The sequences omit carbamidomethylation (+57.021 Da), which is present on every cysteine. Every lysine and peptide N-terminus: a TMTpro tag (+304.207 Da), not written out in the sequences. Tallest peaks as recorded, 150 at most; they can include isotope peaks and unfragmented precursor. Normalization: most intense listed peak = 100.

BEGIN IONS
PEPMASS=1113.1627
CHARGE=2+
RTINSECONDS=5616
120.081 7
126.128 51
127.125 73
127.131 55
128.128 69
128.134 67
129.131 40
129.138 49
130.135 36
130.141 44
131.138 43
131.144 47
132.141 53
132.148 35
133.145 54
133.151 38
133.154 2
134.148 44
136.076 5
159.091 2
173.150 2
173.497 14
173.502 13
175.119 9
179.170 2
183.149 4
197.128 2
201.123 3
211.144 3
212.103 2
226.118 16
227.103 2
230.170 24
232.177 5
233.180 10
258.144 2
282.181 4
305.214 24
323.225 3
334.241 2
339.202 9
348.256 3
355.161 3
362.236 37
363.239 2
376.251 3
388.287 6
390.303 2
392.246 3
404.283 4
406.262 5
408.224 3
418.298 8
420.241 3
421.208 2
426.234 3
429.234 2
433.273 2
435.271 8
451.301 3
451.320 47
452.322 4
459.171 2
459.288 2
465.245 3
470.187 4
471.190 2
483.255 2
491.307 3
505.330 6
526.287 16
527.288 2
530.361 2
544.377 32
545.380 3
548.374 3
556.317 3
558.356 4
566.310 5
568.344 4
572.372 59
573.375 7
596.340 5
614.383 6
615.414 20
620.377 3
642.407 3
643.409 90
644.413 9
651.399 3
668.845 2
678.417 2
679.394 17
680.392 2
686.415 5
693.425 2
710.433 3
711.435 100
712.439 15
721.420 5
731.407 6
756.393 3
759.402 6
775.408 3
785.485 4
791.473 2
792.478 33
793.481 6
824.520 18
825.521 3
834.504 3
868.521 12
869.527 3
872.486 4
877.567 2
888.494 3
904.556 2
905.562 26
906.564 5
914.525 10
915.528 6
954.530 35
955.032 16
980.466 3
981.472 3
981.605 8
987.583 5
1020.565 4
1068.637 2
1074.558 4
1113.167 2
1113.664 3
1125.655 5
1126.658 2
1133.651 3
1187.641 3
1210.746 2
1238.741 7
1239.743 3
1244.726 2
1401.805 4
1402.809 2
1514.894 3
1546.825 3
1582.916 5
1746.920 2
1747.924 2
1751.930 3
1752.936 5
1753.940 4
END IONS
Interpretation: GPLAPQISGLYLPYK
Confidence: 99%
Calculated monoisotopic mass: 2224.3117 Da | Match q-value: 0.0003 | Source protein: 5'-nucleotidase (Nt5e, P21588) | Residues: 150-164 | Neutral mass: 2224.311 Da | Order taken from the database: P5-Q6
Peak labels:
126.128 → reporter ion
127.125 → reporter ion
127.131 → reporter ion
128.128 → reporter ion
128.134 → reporter ion
129.131 → reporter ion
129.138 → reporter ion
130.135 → reporter ion
130.141 → reporter ion
131.138 → reporter ion
131.144 → reporter ion
132.141 → reporter ion
132.148 → reporter ion
133.145 → reporter ion
133.151 → reporter ion
133.154 → reporter ion
134.148 → reporter ion
136.076 → imm(Y)
183.149 → int(PL-CO)
201.123 → int(IS)
211.144 → int(PL)
226.118 → int(PQ)
258.144 → int(ISG)
282.181 → int(PLA)
305.214 → tag ion
334.241 → a1
339.202 → int(PQI)
362.236 → b1
363.239 → b1 isotope
421.208 → int(SGLY)
426.234 → int(PQIS)
451.320 → y1
452.322 → y1 isotope
459.288 → b2
483.255 → int(PQISG)
544.377 → a3
545.380 → a3 isotope
572.372 → b3
573.375 → b3 isotope
596.340 → int(PQISGL)
614.383 → y2
615.414 → a4
620.377 → int(PLAPQI)
643.409 → b4
644.413 → b4 isotope
693.425 → y3-H2O
711.435 → y3
712.439 → y3 isotope
824.520 → y4
825.521 → y4 isotope
868.521 → b6
869.527 → b6 isotope
981.605 → b7
987.583 → y5
1068.637 → b8
1113.167 → p^2
1113.664 → p^2 isotope
1125.655 → b9
1126.658 → b9 isotope
1210.746 → a10
1238.741 → b10
1239.743 → b10 isotope
1244.726 → y8
1401.805 → b11
1402.809 → b11 isotope
1514.894 → b12
1582.916 → y11

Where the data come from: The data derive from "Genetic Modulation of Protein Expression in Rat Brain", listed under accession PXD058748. The analysed material came from Rattus norvegicus. Recorded for this sample: material: whole brain. Digestion was done with trypsin. Measured on Orbitrap Fusion (HCD).